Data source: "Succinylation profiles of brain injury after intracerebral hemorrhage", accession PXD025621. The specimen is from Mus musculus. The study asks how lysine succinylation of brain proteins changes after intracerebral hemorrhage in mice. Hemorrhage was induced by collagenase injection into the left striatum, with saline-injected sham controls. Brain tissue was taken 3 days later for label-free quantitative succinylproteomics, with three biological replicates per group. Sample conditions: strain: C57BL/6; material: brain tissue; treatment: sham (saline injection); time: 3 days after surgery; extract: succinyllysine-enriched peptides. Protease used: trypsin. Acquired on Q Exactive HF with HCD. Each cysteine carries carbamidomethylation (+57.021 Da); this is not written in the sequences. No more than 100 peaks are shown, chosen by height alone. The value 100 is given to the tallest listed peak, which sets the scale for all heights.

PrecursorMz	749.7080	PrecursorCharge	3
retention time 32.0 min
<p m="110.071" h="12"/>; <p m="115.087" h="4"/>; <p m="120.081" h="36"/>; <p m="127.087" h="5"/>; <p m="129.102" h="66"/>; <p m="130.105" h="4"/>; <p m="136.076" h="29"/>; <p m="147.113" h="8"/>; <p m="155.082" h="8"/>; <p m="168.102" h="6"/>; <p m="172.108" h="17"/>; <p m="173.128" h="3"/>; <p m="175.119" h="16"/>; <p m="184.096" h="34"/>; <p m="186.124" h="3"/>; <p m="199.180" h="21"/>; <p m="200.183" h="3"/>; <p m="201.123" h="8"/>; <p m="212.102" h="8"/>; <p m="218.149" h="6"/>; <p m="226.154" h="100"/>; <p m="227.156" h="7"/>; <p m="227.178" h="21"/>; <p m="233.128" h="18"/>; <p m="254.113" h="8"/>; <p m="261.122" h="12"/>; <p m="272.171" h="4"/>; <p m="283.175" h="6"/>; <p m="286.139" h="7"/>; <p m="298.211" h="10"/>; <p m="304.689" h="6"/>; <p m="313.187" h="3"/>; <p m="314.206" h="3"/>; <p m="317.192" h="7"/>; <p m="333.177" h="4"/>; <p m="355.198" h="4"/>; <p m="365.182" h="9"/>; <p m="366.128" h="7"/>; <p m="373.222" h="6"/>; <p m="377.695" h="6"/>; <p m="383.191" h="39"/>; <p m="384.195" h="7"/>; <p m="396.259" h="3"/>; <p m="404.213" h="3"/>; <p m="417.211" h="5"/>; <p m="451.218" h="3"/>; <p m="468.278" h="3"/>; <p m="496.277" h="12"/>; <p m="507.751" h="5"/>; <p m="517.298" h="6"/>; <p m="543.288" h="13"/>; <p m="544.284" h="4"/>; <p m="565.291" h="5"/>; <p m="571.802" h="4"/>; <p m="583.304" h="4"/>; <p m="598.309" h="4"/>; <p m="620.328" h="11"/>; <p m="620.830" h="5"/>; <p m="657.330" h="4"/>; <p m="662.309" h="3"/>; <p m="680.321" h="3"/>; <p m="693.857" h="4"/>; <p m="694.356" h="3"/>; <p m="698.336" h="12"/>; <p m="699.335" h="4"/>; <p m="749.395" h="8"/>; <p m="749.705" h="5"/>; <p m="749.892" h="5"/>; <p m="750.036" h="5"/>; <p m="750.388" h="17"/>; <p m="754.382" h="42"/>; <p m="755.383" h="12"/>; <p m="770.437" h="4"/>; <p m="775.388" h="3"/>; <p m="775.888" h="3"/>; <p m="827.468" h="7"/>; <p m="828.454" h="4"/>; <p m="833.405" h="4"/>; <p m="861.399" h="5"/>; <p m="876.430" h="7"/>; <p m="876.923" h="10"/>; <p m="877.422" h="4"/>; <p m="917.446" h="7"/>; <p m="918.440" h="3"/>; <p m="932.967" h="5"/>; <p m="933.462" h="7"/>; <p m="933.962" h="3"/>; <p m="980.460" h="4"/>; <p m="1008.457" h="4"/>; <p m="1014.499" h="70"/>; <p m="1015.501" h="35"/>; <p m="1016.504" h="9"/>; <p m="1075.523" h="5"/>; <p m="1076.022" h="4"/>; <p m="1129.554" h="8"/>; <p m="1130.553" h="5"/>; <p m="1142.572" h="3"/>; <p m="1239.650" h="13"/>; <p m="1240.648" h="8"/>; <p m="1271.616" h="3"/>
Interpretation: PGK(succ)LSDYFPKPYPNPEAAR
Confidence: 90%
Alternatives: n/a
Bonds covered: 16 of 18; Source protein: Cytochrome c1, heme protein, mitochondrial (Cyc1, Q9D0M3); Location: 168-186; Taxon: Mus musculus; Observed mass: 2246.102 Da; Order not shown by the fragments: P15-E16
Peak labels: Imm-F 120.08, a2 127.09, Imm-Y 136.08, b2 155.08, internal LS-CO 173.13, y1 175.12, internal LS 201.12, internal PN 212.10, internal PK 226.15, internal PK M+1 227.16, internal PY-CO 233.13, internal PY 261.12, internal GK(succ) 286.14, y3 317.19, a3 355.20, b3-H2O 365.18, internal SDY 366.13, internal FPK 373.22, y7++ 377.70, b3 383.19, b3 M+1 384.20, a4 468.28, b4 496.28, y9++ 507.75, y5 543.29, b5-H2O 565.29, y10++ 571.80, b5 583.30, y11++ 620.33, y11++ M+1 620.83, y6 657.33, b6-H2O 680.32, y12++ 693.86, y12++ M+1 694.36, b6 698.34, b6 M+1 699.34, precursor+++ 749.71, precursor+++ M+1 750.04, y7 754.38, y7 M+1 755.38, y13++ 775.39, y13++ M+1 775.89, a7 833.41, b7 861.40, y15++ 876.43, y8 917.45, y16++ 932.97, y16++ M+1 933.46, y16++ M+2 933.96, b8 1008.46, y9 1014.50, y9 M+1 1015.50, y9 M+2 1016.50, y18++ 1075.52, y18++ M+1 1076.02, y11 1239.65, y11 M+1 1240.65